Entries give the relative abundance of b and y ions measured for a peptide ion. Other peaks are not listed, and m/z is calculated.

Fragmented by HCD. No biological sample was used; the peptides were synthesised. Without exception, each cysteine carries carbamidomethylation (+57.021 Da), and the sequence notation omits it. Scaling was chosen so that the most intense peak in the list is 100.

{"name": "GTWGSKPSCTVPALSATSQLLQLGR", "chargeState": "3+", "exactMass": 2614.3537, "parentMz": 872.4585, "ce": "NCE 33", "data": [[159.076, 10.8, "b2+"], [175.119, 62.6, "y1+"], [232.140, 40.0, "y2+"], [309.156, 12.8, "b6++"], [345.224, 43.8, "y3+"], [473.283, 36.3, "y4+"], [489.209, 15.0, "b5+"], [586.367, 53.2, "y5+"], [617.304, 26.3, "b6+"], [699.451, 31.3, "y6+"], [727.920, 14.0, "y14++"], [827.510, 22.7, "y7+"], [914.542, 46.1, "y8+"], [1015.589, 80.3, "y9+"], [1086.627, 40.4, "y10+"], [1161.536, 54.6, "b11+"], [1173.659, 100.0, "y11+"], [1286.743, 28.2, "y12+"], [1357.780, 13.1, "y13+"], [1454.833, 76.4, "y14+"]]}

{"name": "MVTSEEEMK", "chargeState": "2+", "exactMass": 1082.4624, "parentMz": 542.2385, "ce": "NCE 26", "data": [[147.113, 1.4, "y1+"], [231.116, 26.7, "b2+"], [278.153, 2.8, "y2+"], [332.164, 3.3, "b3+"], [407.196, 0.5, "y3+"], [427.184, 2.8, "y7++"], [476.718, 1.0, "y8++"], [536.238, 2.4, "y4+"], [665.281, 4.4, "y5+"], [752.313, 14.0, "y6+"], [806.324, 0.5, "b7+"], [853.361, 100.0, "y7+"], [952.429, 12.9, "y8+"]]}

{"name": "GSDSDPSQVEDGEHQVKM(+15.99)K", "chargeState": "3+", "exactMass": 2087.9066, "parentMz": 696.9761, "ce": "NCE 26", "data": [[145.061, 5.3, "b2+"], [260.088, 4.6, "b3+"], [294.148, 1.1, "y2+"], [347.120, 5.2, "b4+"], [422.243, 0.9, "y3+"], [462.147, 16.9, "b5+"], [486.750, 2.0, "y8++"], [544.264, 0.5, "y9++"], [559.199, 0.3, "b6+"], [608.785, 2.5, "y10++"], [646.231, 0.4, "b7+"], [658.319, 3.8, "y11++"], [722.348, 2.6, "y12++"], [765.865, 5.6, "y13++"], [774.290, 0.5, "b8+"], [786.429, 0.5, "y6+"], [814.391, 100.0, "y14++"], [871.904, 18.7, "y15++"], [898.390, 0.4, "b17++"], [915.420, 17.1, "y16++"], [972.493, 1.8, "y8+"], [972.934, 14.2, "y17++"]]}

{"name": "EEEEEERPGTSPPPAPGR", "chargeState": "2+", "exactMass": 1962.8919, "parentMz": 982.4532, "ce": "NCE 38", "data": [[175.119, 21.0, "y1+"], [232.140, 1.2, "y2+"], [259.092, 25.8, "b2+"], [329.193, 31.9, "y3+"], [388.135, 11.8, "b3+"], [400.230, 4.0, "y4+"], [497.283, 14.7, "y5+"], [517.178, 6.5, "b4+"], [517.275, 2.4, "y11++"], [594.336, 17.1, "y6+"], [595.325, 48.1, "y12++"], [637.263, 2.0, "b11++"], [646.220, 4.2, "b5+"], [659.847, 53.6, "y13++"], [685.789, 2.3, "b12++"], [691.389, 70.6, "y7+"], [724.368, 22.8, "y14++"], [734.315, 2.5, "b13++"], [775.263, 1.8, "b6+"], [778.421, 13.5, "y8+"], [788.889, 27.6, "y15++"], [853.411, 34.8, "y16++"], [879.468, 5.3, "y9+"], [917.932, 20.1, "y17++"], [931.364, 29.8, "b7+"], [936.490, 6.1, "y10+"], [1033.542, 100.0, "y11+"], [1186.486, 1.7, "b10+"], [1273.518, 18.4, "b11+"], [1635.713, 8.0, "b15+"]]}

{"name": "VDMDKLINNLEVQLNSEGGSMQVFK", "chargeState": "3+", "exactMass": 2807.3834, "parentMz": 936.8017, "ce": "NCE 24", "data": [[147.113, 16.8, "y1+"], [215.103, 10.4, "b2+"], [261.158, 7.3, "y4++"], [294.181, 43.9, "y2+"], [393.250, 21.5, "y3+"], [521.308, 10.2, "y4+"], [522.263, 14.8, "b9++"], [578.805, 12.6, "b10++"], [643.326, 53.3, "b11++"], [648.816, 11.8, "y12++"], [652.349, 10.2, "y5+"], [692.861, 26.7, "b12++"], [702.349, 25.3, "b6+"], [712.846, 11.8, "y13++"], [739.381, 9.6, "y6+"], [756.890, 42.2, "b13++"], [762.380, 9.3, "y14++"], [796.402, 24.7, "y7+"], [813.432, 31.9, "b14++"], [815.433, 47.5, "b7+"], [853.424, 84.6, "y8+"], [929.476, 23.5, "b8+"], [982.466, 43.4, "y9+"], [1043.519, 20.0, "b9+"], [1069.498, 74.1, "y10+"], [1156.603, 15.9, "b10+"], [1183.541, 100.0, "y11+"], [1285.646, 53.6, "b11+"], [1296.625, 50.9, "y12+"], [1297.651, 27.0, "y23++"], [1384.714, 27.7, "b12+"], [1424.684, 17.2, "y13+"], [1512.773, 14.6, "b13+"]]}

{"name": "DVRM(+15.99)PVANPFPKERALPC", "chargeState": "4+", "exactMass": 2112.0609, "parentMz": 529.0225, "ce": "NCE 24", "data": [[179.048, 4.1, "y1+"], [215.103, 4.0, "b2+"], [259.623, 11.4, "b4++"], [276.101, 10.6, "y2+"], [308.150, 5.6, "b5++"], [357.684, 13.5, "b6++"], [371.204, 3.1, "b3+"], [393.202, 4.1, "b7++"], [405.550, 2.6, "y10+++"], [443.564, 0.9, "y11+++"], [450.224, 2.0, "b8++"], [467.243, 1.1, "y12+++"], [485.761, 4.4, "y8++"], [498.750, 0.7, "b9++"], [500.266, 1.0, "y13+++"], [518.239, 20.2, "b4+"], [532.617, 2.7, "y14+++"], [559.295, 1.6, "y9++"], [572.284, 0.6, "b10++"], [575.635, 0.9, "b15+++"], [607.821, 26.8, "y10++"], [613.330, 4.8, "b16+++"], [615.292, 0.7, "b5+"], [616.324, 0.4, "y5+"], [633.662, 16.3, "y16+++"], [664.843, 17.9, "y11++"], [700.361, 100.0, "y12++"], [714.360, 3.1, "b6+"], [745.366, 0.6, "y6+"], [749.895, 3.2, "y13++"], [785.397, 2.2, "b7+"], [798.422, 7.2, "y14++"], [899.440, 1.1, "b8+"], [970.514, 6.3, "y8+"], [1117.582, 0.5, "y9+"]]}

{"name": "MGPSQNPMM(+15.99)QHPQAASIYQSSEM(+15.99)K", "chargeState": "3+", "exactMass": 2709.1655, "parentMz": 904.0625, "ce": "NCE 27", "data": [[147.113, 6.5, "y1+"], [286.122, 4.8, "b3+"], [294.148, 11.3, "y2+"], [373.154, 5.5, "b4+"], [501.213, 14.9, "b5+"], [597.255, 11.7, "y5+"], [615.255, 14.7, "b6+"], [728.343, 15.6, "y13++"], [888.377, 15.6, "y7+"], [911.905, 6.6, "b17++"], [934.419, 13.8, "y16++"], [999.940, 6.5, "y17++"], [1048.466, 100.0, "y18++"], [1105.487, 51.0, "y19++"], [1159.530, 5.2, "y10+"], [1169.517, 7.2, "y20++"], [1213.033, 10.7, "y21++"], [1230.567, 4.9, "y11+"], [1255.502, 6.5, "b11+"], [1261.559, 5.8, "y22++"], [1455.678, 17.1, "y13+"]]}

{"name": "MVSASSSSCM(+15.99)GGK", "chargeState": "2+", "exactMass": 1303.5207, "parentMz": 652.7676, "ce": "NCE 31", "data": [[147.113, 6.4, "y1+"], [231.116, 74.9, "b2+"], [318.148, 19.0, "b3+"], [389.185, 8.6, "b4+"], [408.191, 7.0, "y4+"], [537.713, 11.1, "y11++"], [655.254, 10.8, "y6+"], [742.286, 23.1, "y7+"], [829.318, 36.8, "y8+"], [916.350, 62.6, "y9+"], [987.387, 23.8, "y10+"], [1074.419, 100.0, "y11+"], [1173.487, 10.4, "y12+"]]}

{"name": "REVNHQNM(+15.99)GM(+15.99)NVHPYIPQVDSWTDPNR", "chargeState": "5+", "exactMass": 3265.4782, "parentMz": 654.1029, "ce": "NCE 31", "data": [[175.119, 11.3, "y1+"], [193.611, 1.8, "y3++"], [318.664, 1.8, "b5++"], [382.694, 6.5, "b6++"], [386.215, 100.0, "y3+"], [394.688, 2.5, "y6++"], [438.204, 1.5, "y7++"], [439.715, 4.5, "b7++"], [499.262, 2.5, "b4+"], [501.242, 20.2, "y4+"], [513.233, 4.2, "b8++"], [527.233, 10.2, "b13+++"], [559.584, 2.3, "b14+++"], [602.289, 59.8, "y5+"], [613.939, 35.5, "b15+++"], [615.261, 6.0, "b10++"], [636.321, 11.4, "b5+"], [651.633, 79.2, "b16+++"], [672.283, 3.2, "b11++"], [683.984, 6.0, "b17+++"], [721.817, 6.4, "b12++"], [726.670, 19.6, "b18+++"], [788.369, 13.5, "y6+"], [790.346, 20.3, "b13++"], [798.036, 5.0, "b20+++"], [844.407, 2.3, "y14++"], [875.401, 17.5, "y7+"], [920.404, 8.5, "b15++"], [976.946, 17.7, "b16++"], [990.428, 12.9, "y8+"], [1089.496, 9.9, "y9+"], [1089.502, 9.9, "b18++"]]}

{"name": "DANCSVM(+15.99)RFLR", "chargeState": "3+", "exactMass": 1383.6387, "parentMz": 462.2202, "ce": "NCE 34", "data": [[175.119, 63.3, "y1+"], [187.071, 30.1, "b2+"], [288.203, 25.5, "y2+"], [296.190, 9.9, "y4++"], [301.114, 3.7, "b3+"], [369.708, 14.0, "y5++"], [419.242, 20.9, "y6++"], [462.758, 100.0, "y7++"], [542.773, 40.3, "y8++"], [599.795, 58.8, "y9++"], [605.771, 4.4, "b10++"], [635.313, 4.1, "y10++"]]}

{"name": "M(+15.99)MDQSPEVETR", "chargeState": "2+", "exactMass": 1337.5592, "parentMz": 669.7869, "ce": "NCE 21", "data": [[276.167, 16.1, "y2+"], [279.083, 26.2, "b2+"], [405.209, 31.7, "y3+"], [504.278, 13.4, "y4+"], [522.169, 24.5, "b4+"], [609.201, 38.7, "b5+"], [730.373, 100.0, "y6+"], [817.405, 50.3, "y7+"], [945.464, 19.7, "y8+"], [1060.491, 41.4, "y9+"], [1063.407, 16.6, "b9+"]]}

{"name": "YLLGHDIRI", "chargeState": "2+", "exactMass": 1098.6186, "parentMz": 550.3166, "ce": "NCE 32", "data": [[132.102, 14.4, "y1+"], [277.155, 41.0, "b2+"], [288.203, 22.4, "y2+"], [327.190, 28.8, "y5++"], [355.701, 34.7, "y6++"], [401.287, 52.5, "y3+"], [412.243, 42.6, "y7++"], [468.785, 13.2, "y8++"], [516.314, 22.0, "y4+"], [653.373, 14.0, "y5+"], [699.346, 10.5, "b6+"], [710.394, 100.0, "y6+"], [823.478, 98.2, "y7+"]]}

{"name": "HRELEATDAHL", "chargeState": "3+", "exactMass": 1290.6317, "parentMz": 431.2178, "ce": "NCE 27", "data": [[132.102, 9.2, "y1+"], [212.109, 9.2, "b3++"], [268.651, 11.8, "b4++"], [269.161, 20.9, "y2+"], [278.640, 2.5, "y5++"], [333.172, 46.6, "b5++"], [340.198, 17.5, "y3+"], [368.690, 25.5, "b6++"], [419.214, 9.8, "b7++"], [423.210, 4.3, "b3+"], [455.225, 10.0, "y4+"], [476.728, 100.0, "b8++"], [512.246, 51.0, "b9++"], [536.294, 8.7, "b4+"], [556.273, 14.3, "y5+"], [577.794, 5.6, "y10++"], [580.776, 3.4, "b10++"], [627.310, 14.7, "y6+"], [665.337, 14.9, "b5+"], [736.374, 8.6, "b6+"], [952.448, 9.4, "b8+"], [1023.485, 8.4, "b9+"]]}